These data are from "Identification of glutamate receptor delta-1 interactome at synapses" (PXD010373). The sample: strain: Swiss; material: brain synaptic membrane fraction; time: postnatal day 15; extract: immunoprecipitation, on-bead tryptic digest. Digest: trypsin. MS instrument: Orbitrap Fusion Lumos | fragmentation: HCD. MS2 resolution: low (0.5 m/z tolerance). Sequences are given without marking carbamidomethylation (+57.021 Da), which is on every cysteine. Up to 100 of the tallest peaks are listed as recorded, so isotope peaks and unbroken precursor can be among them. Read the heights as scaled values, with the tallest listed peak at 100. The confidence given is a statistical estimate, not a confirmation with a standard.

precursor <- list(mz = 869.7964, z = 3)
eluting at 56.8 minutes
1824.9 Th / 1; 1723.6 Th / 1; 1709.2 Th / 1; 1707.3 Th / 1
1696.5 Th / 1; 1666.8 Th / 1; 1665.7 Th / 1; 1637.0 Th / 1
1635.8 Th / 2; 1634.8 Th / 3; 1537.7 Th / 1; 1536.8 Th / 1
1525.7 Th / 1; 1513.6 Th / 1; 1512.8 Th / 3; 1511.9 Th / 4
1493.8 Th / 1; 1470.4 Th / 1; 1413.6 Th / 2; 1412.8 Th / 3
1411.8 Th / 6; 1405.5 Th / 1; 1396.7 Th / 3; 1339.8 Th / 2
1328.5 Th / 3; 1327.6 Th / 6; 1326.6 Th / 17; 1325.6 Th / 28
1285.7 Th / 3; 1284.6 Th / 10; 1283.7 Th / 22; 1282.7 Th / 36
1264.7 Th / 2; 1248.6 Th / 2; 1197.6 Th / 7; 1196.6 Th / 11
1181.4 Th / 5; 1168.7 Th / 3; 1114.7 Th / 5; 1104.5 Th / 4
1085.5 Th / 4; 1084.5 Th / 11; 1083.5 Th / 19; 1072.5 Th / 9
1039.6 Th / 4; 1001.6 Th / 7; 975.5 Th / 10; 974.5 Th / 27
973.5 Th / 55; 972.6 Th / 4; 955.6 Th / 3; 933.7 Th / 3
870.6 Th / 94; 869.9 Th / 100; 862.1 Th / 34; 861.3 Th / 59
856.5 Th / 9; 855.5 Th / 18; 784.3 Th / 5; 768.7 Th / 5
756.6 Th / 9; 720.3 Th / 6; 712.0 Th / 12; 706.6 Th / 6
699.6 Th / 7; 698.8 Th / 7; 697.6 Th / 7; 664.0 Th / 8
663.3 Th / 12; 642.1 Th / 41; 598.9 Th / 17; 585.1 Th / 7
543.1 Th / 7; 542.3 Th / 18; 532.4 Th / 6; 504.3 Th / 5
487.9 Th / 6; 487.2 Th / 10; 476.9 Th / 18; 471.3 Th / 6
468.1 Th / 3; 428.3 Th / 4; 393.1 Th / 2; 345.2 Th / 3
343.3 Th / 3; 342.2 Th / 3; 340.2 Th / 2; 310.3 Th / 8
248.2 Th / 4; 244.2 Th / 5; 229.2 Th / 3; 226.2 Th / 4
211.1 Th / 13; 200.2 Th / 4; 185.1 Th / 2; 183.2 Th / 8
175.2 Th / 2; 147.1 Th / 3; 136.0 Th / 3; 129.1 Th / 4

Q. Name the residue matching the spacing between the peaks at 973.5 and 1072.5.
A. The spacing of 99.0 matches valine (V), whose residue mass is 99.1.

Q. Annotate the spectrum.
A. y1 +K 147.1 | y2 +T 248.2 | y8 973.5 | y8^2 487.2 | y9 +V 1072.5 | y11 +PL 1282.7 | y11^2 642.1 | y12 +E 1411.8 | y12^2 706.6 | y12^3 471.3 | y15^3 +PMI 585.1 | b2 +LA 185.1 | b7 784.3 | b8 +A 855.5 | b9^2 +P 476.9 | b10 +M 1083.5 | b10^2 542.3 | b11 +I 1196.6 | b11^2 598.9 | b12 +E 1325.6 | b12^2 663.3 | b13^2 +P 712.0 | b14^2 +L 768.7 | b15 +V 1634.8 | y1-H2O 129.1 | y8-H2O 955.6 | y11-H2O 1264.7 | y12-H2O^2 697.6 | b8 M+1 856.5 | y8 M+1 974.5 | b10 M+1 1084.5 | b11 M+1 1197.6 | y11 M+1 1283.7 | b12 M+1 1326.6 | y12 M+1 1412.8 | b15 M+1 1635.8

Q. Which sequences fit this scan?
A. LAARQEDAPMIEPLVPEEKLETK
Probability: 0.99

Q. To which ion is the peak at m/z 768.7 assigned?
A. m/z 768.7 = b14^2; the first 14 residues (LAARQEDAPMIEPL), charge 2+.